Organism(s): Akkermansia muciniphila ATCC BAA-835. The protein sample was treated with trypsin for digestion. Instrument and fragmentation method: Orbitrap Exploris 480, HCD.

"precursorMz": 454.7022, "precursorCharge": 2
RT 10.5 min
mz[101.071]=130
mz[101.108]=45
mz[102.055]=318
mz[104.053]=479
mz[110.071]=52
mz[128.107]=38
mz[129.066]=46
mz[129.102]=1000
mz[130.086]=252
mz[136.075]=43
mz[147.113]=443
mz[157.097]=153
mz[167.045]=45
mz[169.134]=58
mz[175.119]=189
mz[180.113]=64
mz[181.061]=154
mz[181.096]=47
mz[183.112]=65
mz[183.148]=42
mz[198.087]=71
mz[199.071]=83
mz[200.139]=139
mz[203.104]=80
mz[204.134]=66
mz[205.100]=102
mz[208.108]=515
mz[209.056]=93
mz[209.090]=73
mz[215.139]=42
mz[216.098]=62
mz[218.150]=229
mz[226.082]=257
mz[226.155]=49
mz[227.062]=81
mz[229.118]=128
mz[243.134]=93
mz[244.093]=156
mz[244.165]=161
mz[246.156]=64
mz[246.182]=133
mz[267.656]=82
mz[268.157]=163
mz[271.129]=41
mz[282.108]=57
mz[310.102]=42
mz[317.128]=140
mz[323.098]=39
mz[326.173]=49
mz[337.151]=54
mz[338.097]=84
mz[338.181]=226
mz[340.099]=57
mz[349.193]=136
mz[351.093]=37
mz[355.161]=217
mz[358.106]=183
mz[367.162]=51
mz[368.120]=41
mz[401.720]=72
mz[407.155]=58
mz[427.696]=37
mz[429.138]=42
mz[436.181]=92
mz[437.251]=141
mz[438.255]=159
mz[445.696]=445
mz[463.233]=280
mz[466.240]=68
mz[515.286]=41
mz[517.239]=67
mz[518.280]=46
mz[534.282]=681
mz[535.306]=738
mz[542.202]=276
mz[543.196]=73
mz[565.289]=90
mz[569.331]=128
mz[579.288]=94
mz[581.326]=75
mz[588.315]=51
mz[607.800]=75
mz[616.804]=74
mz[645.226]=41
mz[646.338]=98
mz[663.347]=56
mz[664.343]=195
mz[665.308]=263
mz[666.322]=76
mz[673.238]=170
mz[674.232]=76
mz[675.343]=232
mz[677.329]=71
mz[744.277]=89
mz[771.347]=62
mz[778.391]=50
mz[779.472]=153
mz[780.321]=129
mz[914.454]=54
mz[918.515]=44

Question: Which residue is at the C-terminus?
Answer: K (lysine).

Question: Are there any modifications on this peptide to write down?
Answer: None.

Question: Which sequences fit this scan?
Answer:
- QDMANMAK (high)

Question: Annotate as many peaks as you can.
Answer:
129.102: y1-H2O
104.053: immonium M
445.696: parent-H2O^2+
147.113: y1
463.233: y4
542.202: b5-H2O
665.308: y6
226.082: b2-H2O
130.086: y1-NH3
218.150: y2
358.106: b3-NH3
673.238: b6-H2O
244.093: b2
317.128: internal MAN
200.139: y2-H2O
349.193: y3
101.071: a1
744.277: b7-H2O
674.232: b6-NH3
517.239: y5-NH3
216.098: a2
101.108: immonium K

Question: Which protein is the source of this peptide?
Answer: Tetratricopeptide TPR_2 repeat protein (Amuc_1240, B2URI0), residues 501 to 508.

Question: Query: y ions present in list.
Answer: y1, y2, y3, y4 and y6.

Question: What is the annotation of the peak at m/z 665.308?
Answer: That peak, m/z 665.308, is y6: the last 6 residues (MANMAK), charge 1+.